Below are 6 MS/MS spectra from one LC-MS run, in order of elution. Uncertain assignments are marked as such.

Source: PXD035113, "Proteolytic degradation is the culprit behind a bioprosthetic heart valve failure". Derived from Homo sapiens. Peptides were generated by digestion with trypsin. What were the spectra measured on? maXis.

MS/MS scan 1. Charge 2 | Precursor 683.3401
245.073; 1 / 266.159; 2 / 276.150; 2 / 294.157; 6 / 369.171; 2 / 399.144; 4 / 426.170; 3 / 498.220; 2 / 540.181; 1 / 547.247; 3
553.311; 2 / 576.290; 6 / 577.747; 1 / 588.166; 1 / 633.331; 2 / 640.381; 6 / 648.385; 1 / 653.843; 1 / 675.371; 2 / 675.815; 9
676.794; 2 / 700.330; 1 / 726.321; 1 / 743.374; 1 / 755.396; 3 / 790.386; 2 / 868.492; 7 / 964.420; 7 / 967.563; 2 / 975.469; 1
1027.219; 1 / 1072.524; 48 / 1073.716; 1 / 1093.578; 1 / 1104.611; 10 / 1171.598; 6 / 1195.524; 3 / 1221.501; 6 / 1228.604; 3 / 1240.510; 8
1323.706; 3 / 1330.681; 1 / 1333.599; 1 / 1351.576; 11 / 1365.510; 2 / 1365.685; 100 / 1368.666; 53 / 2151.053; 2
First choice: HGVPGQVDAAMAGR
Reliability: good
Chemical formula: C56H92N20O18S
Mass error: +2.7 ppm
Share of listed intensity explained: 21%
Taxon: Homo sapiens
Precursor neutral mass: 1364.666 Da
Peptide ends: one end was not made by the enzyme
What each peak is: a3 (266.159), b3 (294.157), b6 (576.290), b8 (790.386), y10 (975.469), y11 (1072.524), y12 (1171.598), y13 (1228.604)

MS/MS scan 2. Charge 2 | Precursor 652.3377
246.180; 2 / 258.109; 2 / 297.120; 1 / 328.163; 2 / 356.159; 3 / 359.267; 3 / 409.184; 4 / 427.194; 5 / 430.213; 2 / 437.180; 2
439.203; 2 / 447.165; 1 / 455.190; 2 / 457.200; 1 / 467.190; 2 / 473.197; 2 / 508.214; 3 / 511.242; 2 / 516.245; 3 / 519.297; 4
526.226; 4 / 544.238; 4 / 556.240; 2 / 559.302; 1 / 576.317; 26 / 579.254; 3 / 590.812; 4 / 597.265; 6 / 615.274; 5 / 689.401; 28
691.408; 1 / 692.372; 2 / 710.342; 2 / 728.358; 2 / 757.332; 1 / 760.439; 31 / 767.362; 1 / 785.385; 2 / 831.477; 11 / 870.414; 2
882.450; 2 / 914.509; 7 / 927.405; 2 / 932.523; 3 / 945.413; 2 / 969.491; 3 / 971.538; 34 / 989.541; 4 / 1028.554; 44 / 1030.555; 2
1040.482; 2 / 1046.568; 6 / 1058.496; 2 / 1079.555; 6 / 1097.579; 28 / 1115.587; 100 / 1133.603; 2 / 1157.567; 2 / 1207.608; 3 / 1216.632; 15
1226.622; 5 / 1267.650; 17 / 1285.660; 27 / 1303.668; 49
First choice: STS(-h2o)GGTAALGC(cam)LVK
Reliability: fair
Lower-ranked matches: STSGGT(-h2o)AALGC(cam)LVK - speculative; ST(-h2o)SGGTAALGC(cam)LVK - speculative
These differ only in where the modification sits.
Precursor neutral mass: 1302.661 Da
What each peak is (top candidate): y2 (246.180), b3 (258.109), b4-18 (297.120), y3 (359.267), internal-GC(cam)LV (430.213), b6-18 (455.190), b6 (473.197), a7 (516.245), y4 (519.297), b7-18 (526.226), b7 (544.238), y5 (576.317), b8-18 (597.265), b8 (615.274), y6 (689.401), b9-18 (710.342), b9 (728.358), y7 (760.439), b10-18 (767.362), b10 (785.385), y8 (831.477), y9-18 (914.509), b11-18 (927.405), y9 (932.523), b11 (945.413), y10-18 (971.538), y10 (989.541), y11-18 (1028.554), b12-18 (1040.482), y11 (1046.568), b12 (1058.496), y12-18 (1097.579), y12 (1115.587), b13 (1157.567), y13 (1216.632), precursor (1303.668)

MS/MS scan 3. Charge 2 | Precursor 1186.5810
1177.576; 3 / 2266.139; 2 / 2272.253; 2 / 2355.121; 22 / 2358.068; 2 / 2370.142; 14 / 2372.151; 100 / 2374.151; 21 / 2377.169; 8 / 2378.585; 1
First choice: (cam)-QSNNKYAASSYLSLTPEQWK
Reliability: speculative
Lower-ranked matches: QSNNK(cam)YAASSYLSLTPEQWK - speculative
These differ only in where the modification sits.
Precursor neutral mass: 2371.147 Da
What each peak is (top candidate): precursor-18(2+) (1177.576), precursor (2372.151)

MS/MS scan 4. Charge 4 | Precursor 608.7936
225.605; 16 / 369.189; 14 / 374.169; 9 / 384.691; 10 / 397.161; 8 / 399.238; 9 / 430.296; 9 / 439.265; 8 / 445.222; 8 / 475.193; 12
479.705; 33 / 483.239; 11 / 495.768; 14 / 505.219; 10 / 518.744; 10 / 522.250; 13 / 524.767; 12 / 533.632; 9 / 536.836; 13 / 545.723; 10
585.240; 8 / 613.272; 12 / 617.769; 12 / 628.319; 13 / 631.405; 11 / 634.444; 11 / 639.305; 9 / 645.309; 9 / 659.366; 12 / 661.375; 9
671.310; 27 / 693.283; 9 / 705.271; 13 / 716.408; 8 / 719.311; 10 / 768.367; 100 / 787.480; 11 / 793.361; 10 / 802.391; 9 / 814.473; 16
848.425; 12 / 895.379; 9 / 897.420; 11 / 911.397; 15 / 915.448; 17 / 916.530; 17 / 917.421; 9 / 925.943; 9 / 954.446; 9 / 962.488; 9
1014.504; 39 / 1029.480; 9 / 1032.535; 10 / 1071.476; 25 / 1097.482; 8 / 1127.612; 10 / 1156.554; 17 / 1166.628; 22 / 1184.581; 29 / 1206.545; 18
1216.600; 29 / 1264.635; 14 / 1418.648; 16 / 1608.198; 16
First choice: AYISMHSYSQHIVFPYSYT(-h2o)R
Reliability: speculative
Lower-ranked matches: AYISMHSYSQHIVFPYS(-h2o)YTR - speculative
These differ only in where the modification sits.
Precursor neutral mass: 2431.145 Da
What each peak is (top candidate): y6(2+) (384.691), internal-HSYS (475.193), y5 (671.310), y6 (768.367), y7-18 (897.420), y7 (915.448), b16-17(2+) (954.446), y8 (1014.504), y10 (1264.635), b12 (1418.648)

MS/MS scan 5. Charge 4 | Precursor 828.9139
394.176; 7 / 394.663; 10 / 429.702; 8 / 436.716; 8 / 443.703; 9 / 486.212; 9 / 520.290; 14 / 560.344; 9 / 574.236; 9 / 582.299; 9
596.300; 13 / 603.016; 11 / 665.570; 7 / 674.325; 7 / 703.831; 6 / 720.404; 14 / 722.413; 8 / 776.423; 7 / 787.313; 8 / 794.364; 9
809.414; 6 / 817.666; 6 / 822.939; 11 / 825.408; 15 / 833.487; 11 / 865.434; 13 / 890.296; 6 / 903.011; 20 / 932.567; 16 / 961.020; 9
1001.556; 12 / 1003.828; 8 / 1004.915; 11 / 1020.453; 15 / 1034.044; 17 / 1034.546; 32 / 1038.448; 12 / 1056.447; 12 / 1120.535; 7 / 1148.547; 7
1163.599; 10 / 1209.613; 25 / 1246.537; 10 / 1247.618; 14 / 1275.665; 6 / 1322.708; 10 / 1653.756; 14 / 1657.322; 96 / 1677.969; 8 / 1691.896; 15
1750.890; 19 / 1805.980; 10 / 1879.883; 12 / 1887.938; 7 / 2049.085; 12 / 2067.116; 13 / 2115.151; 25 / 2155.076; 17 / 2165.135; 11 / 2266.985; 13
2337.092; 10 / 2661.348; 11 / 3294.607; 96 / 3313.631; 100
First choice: (cam)-SC(cam)RPNDVTC(cam)VFDPVHTISHTVISLPTFR
Reliability: speculative
Lower-ranked matches: SC(cam)RPND(cam)VTC(cam)VFDPVHTISHTVISLPTFR - speculative
These differ only in where the modification sits.
Precursor neutral mass: 3311.626 Da
What each peak is (top candidate): b7(2+) (443.703), y4 (520.290), b9(2+) (574.236), y6 (720.404), b6 (787.313), b20(3+) (794.364), y7 (833.487), y16(2+) (903.011), y8 (932.567), y18(2+) (1034.044), y18(2+) isotope (1034.546), y20(2+) (1163.599), b10 (1246.537), y18-18 (2049.085), y18 (2067.116)

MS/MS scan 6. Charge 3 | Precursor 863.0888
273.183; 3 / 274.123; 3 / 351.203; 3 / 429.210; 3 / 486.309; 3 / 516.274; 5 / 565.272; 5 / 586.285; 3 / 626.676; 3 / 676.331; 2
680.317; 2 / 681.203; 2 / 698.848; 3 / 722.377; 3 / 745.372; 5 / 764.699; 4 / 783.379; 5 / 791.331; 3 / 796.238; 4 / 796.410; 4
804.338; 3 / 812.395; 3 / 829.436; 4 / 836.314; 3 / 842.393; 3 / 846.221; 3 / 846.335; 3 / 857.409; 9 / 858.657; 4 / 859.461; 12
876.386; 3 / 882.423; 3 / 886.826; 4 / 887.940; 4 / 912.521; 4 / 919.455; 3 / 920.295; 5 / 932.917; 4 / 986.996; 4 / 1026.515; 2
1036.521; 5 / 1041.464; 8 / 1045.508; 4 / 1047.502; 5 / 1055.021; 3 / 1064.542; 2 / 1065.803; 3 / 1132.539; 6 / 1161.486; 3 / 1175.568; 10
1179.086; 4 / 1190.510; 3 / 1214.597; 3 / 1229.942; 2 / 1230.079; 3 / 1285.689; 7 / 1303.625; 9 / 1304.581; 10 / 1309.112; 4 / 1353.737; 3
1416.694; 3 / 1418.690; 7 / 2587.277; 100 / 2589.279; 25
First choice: unknown
Precursor neutral mass: 2586.245 Da